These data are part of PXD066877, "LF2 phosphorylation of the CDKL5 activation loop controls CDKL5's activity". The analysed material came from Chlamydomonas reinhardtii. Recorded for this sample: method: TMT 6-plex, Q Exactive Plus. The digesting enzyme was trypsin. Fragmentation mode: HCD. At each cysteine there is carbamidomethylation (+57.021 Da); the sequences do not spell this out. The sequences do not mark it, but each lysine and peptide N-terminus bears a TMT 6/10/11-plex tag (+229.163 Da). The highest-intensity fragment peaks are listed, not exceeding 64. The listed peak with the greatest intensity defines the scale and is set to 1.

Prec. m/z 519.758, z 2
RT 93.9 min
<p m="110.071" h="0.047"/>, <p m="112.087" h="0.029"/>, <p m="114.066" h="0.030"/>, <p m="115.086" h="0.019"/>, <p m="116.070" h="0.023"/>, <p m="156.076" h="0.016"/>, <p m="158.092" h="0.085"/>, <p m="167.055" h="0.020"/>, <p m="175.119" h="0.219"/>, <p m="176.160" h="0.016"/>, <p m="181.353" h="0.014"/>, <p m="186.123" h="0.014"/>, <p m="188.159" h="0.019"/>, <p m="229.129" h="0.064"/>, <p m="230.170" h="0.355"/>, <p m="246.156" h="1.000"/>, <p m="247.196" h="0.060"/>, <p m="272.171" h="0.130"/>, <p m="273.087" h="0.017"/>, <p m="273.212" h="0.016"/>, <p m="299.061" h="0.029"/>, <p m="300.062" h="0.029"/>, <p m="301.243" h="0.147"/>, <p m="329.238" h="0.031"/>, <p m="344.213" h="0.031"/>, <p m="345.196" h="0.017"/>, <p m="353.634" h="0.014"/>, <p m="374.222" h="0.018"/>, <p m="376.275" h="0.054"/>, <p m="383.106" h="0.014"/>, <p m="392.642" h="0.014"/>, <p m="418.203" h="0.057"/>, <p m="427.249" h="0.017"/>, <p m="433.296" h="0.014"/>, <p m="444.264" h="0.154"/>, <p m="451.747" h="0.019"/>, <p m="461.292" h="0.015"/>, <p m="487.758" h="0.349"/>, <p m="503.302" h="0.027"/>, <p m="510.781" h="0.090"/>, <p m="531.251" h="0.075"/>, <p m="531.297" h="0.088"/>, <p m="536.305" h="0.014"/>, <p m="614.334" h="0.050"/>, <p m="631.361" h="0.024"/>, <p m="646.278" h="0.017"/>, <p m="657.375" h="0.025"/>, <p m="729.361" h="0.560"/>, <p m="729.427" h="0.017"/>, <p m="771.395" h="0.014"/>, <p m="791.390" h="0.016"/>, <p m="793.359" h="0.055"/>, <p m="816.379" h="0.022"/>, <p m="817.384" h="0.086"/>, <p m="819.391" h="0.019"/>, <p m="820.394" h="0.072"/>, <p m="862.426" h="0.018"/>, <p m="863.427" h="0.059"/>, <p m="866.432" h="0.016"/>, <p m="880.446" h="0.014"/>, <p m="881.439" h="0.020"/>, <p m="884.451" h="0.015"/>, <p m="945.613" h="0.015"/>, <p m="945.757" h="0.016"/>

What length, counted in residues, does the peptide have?
Length: 7 residues.

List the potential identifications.
VDSM[Oxidation]DAR, probability 95%

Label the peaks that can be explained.
112.087 = R-NH3 immonium, 158.092 = y1-NH3, 175.119 = y1, 229.129 = y2-NH3, 230.170 = tag ion, 246.156 = y2, 301.243 = a1, 329.238 = b1, 444.264 = b2, 487.758 = precursor-CH4SO^2, 503.302 = a3, 531.251 = y5-CH4SO, 531.297 = b3, 614.334 = b4-CH4SO, 646.278 = y6-CH4SO, 729.361 = b5-CH4SO, 793.359 = b5

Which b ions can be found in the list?
b1, b2, b3 and b5.

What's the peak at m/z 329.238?
That's b1 at m/z 329.238, in other words the first residue (V), charge 1+.

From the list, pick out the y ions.
y1 and y2.